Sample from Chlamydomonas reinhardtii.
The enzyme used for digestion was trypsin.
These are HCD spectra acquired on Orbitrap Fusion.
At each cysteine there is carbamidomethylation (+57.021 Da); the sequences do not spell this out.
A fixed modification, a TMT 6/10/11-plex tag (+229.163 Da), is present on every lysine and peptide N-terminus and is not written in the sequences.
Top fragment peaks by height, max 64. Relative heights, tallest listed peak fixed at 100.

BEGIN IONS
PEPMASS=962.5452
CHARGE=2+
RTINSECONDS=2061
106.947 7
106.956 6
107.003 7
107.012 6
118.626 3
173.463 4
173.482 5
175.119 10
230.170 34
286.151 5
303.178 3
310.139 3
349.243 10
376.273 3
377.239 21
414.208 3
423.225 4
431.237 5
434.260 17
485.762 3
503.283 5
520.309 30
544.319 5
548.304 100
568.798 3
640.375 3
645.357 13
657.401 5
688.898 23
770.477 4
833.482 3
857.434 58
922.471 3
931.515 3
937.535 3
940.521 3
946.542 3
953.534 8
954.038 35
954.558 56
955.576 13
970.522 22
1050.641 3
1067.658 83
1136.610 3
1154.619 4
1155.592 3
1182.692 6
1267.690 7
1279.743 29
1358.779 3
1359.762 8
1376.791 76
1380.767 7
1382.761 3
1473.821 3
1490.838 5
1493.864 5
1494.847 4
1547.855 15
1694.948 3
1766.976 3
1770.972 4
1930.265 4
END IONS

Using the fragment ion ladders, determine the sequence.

Precursor: m/z 962.5452; charge: 2+; neutral mass: 1923.076 Da.

y ions: C-terminus first, starting mass water plus a proton (19.018):
y1 175.119: +156.101 = R
y2 303.178: +128.059 = Q
y3 431.237: +128.059 = Q
y4 544.319: +113.082 = L/I
y5 657.401: +113.082 = L/I
y ion 1067.658: +410.257 = unidentified residues
y ion 1182.692: +115.034 = D
y ion 1279.743: +97.051 = P
y ion 1376.791: +97.048 = P
y ion 1490.838: +114.047 = N
y ion 1547.855: +57.017 = G
Step from the last y ion to MH+: 376.23 = F with the terminal +229.16

b-ion ladder, read starting at the N-terminus, from a single proton (1.007):
b1 377.239: +376.232 = F with the terminal +229.16
b2 434.260: +57.021 = G
b3 548.304: +114.044 = N
b4 645.357: +97.053 = P
b6 857.434: +212.077 = a mass that would fit D + P
b7 970.522: +113.088 = L/I
b9 1154.619: +184.097 = a mass that would fit P + S
b10 1267.690: +113.071 = L/I
b11 1380.767: +113.077 = L/I
b12 1493.864: +113.097 = L/I
From the last b ion to the whole peptide (MH+ - H2O): 412.21 = unidentified residues

Partial sequence: FGNPPDL(184.097 Da)LLLQQR. Each L may be isoleucine.

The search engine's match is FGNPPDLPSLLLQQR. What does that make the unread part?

- PS: calculated 184.085, observed 184.097
The whole peptide comes to 1923.078 Da, against 1923.076 measured.

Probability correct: 0.99
Peak labels: 548.304 b3; 1067.658 y9; 1376.791 y12; 857.434 b6; 954.038 prec-NH3++; 230.170 intact tag; 520.309 a3; 1279.743 y11; 688.898 y12++; 970.522 b7; 377.239 b1; 434.260 b2; 1547.855 y14; 645.357 b4; 349.243 a1; 175.119 y1; 953.534 prec-H2O++; 1359.762 y12-NH3; 1267.690 b10; 1380.767 b11; 1182.692 y10; 1490.838 y13; 286.151 y2-NH3; 1493.864 b12; 657.401 y5; 544.319 y4; 431.237 y3; 423.225 int PPDL; 1154.619 b9; 1473.821 y13-NH3; 1050.641 y9-NH3; 414.208 y3-NH3; 303.178 y2; 1358.779 y12-H2O; 310.139 int PPD; 640.375 y11++